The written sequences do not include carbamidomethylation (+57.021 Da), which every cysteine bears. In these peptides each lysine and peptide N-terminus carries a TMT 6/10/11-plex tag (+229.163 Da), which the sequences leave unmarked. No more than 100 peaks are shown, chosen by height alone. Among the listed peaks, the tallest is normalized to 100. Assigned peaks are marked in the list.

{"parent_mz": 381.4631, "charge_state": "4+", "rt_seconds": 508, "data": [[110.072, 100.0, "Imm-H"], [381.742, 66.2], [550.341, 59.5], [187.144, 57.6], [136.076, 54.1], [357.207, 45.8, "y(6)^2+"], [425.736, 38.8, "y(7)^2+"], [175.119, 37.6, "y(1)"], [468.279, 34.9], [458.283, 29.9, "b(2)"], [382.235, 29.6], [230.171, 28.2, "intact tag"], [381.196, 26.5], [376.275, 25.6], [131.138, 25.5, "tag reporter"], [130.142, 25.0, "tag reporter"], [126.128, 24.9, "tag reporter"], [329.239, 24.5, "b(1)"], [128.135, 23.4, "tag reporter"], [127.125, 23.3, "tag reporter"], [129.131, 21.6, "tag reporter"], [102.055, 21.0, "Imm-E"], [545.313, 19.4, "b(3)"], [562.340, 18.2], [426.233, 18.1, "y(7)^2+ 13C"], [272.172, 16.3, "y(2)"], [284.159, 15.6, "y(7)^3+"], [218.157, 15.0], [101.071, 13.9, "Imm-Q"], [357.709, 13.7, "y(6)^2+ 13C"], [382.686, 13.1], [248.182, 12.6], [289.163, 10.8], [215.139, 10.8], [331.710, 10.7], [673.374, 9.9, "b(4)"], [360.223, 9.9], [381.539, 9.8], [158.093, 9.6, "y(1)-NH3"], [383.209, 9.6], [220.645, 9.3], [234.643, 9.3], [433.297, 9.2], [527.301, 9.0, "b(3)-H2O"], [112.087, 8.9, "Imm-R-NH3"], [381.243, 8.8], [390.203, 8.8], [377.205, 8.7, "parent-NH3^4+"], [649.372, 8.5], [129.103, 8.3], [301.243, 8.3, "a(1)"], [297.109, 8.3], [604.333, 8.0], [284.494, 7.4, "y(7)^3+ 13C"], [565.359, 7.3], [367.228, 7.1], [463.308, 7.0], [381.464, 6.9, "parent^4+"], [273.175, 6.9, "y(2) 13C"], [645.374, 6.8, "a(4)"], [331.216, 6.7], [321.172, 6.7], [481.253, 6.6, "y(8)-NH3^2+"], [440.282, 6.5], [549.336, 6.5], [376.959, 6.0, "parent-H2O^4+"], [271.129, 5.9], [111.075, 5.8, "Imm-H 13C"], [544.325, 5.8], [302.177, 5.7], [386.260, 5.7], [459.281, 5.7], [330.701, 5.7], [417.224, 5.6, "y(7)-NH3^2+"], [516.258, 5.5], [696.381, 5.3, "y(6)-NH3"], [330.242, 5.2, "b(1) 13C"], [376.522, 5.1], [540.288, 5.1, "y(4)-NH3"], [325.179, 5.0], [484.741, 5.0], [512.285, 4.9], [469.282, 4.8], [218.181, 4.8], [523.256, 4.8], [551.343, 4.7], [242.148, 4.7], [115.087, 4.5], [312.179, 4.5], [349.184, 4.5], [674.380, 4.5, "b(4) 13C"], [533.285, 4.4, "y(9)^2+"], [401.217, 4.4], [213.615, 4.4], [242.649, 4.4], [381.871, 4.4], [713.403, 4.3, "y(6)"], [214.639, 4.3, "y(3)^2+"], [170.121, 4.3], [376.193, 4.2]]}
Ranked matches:
1. VESQHGVERPR (almost certain)
Modifications: only the fixed ones
Monoisotopic mass: 1521.8215 Da
Error: +1.2 ppm
Share of listed intensity explained: 49%
Bonds covered: 8 of 10
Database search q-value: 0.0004
Protein: Protein piccolo (Pclo, Q9JKS6)
Protein's organism: Rattus norvegicus
Order not fixed by the main ion series: G6-E8

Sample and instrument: Organism(s): Rattus norvegicus. Sample conditions: material: adenohypophysis; multiplexed conditions: negative control and GnRH (gonadorelin) treated. Digest: trypsin. These are HCD spectra acquired on Q Exactive HF.